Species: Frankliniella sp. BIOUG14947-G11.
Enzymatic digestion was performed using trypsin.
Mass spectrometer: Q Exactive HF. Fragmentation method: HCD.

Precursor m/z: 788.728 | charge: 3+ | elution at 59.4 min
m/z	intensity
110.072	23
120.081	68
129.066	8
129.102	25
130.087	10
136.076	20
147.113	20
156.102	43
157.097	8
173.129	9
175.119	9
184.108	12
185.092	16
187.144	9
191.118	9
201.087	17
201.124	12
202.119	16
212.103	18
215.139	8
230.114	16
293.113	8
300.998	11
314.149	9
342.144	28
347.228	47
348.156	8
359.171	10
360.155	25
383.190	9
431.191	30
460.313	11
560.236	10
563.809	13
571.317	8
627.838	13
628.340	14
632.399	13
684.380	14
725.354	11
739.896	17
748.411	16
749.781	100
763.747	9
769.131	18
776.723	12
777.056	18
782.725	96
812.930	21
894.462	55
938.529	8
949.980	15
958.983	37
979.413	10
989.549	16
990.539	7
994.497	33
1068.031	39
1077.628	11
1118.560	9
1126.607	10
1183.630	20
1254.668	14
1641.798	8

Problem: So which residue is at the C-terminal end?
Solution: Lysine, i.e. K.

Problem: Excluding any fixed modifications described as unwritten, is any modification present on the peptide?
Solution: Yes, record lactylation on K19.

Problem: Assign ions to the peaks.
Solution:
| m/z | ion |
|---|---|
| 147.113 | y1 +K |
| 347.228 | y2 +K[Lactyl] |
| 460.313 | y3 +I |
| 632.399 | y5 +TA |
| 989.549 | y8 +DIE |
| 1126.607 | y9 +H |
| 563.809 | y9^2+ |
| 1183.630 | y10 +G |
| 1254.668 | y11 +A |
| 627.838 | y11^2+ |
| 684.380 | y12^2+ +L |
| 748.411 | y13^2+ +Q |
| 812.930 | y14^2+ +E |
| 894.462 | y15^2+ +Y |
| 958.983 | y16^2+ +E |
| 994.497 | y17^2+ +A |
| 1068.031 | y18^2+ +F |
| 1118.560 | y19^2+ +T |
| 230.114 | b2 +QT |
| 129.102 | y1-H2O |
| 130.087 | y1-NH3 |
| 739.896 | y13-NH3^2+ |
| 949.980 | y16-H2O^2+ |
| 212.103 | b2-H2O |
| 359.171 | b3-H2O |
| 360.155 | b3-NH3 |
| 431.191 | b4-NH3 |
| 560.236 | b5-NH3 |
| 979.413 | b8-H2O |
| 202.119 | a2 |
| 782.725 | prec-H2O^3+ |
| 129.066 | int. AG |
| 201.087 | int. AE |
| 293.113 | int. EY |
| 348.156 | int. FAE |
| 110.072 | immonium H |
| 120.081 | immonium F |
| 136.076 | immonium Y |
| 628.340 | y11^2+ iso1 |

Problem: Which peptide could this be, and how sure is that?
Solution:
1) QTFAEYEQLAGHDIETAIK[Lactyl]K (0.90)

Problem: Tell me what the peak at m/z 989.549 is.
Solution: That's y8 at m/z 989.549, in other words the last 8 residues (DIETAIKK), charge 1+.